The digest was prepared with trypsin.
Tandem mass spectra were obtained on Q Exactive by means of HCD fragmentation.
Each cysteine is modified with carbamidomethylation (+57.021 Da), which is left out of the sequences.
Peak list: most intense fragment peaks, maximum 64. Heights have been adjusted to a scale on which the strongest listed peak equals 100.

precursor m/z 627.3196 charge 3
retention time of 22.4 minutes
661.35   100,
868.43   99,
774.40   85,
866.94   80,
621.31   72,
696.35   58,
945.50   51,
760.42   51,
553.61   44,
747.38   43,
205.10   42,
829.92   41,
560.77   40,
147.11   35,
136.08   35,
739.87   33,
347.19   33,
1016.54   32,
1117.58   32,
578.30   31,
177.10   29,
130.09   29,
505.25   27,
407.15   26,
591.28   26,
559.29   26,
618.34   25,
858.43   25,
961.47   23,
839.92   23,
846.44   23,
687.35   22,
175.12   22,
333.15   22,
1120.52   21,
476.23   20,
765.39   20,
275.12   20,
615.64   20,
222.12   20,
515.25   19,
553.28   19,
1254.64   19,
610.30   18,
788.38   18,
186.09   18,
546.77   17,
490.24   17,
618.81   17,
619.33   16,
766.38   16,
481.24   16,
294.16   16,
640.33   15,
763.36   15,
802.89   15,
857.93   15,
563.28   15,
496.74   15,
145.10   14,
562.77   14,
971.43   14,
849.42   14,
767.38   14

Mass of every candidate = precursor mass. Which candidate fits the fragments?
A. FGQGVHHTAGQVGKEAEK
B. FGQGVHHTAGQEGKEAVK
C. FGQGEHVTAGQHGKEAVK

Option A. b and y ions that find a matching peak: 22 for A, 16 for B and 5 for C.

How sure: 99%
Fragment ions: 147.11 y1, 347.19 y3, 476.23 y4, 661.35 y6, 760.42 y7, 945.50 y9, 1016.54 y10, 1117.58 y11, 559.29 y11^2+, 1254.64 y12, 696.35 y13^2+, 774.40 y15^2+, 866.94 y17^2+, 578.30 y17^3+, 205.10 b2, 333.15 b3, 763.36 b7, 496.74 b10^2+, 1120.52 b11, 560.77 b11^2+, 610.30 b12^2+, 767.38 b15^2+, 802.89 b16^2+, 130.09 y1-NH3, 294.16 y5-NH3^2+, 687.35 y13-H2O^2+, 765.39 y15-H2O^2+, 829.92 y16-NH3^2+, 857.93 y17-H2O^2+, 177.10 a2, 621.31 precursor-H2O^3+, 186.09 GQ internal, 275.12 HH internal, 858.43 y17-H2O^2+ 13C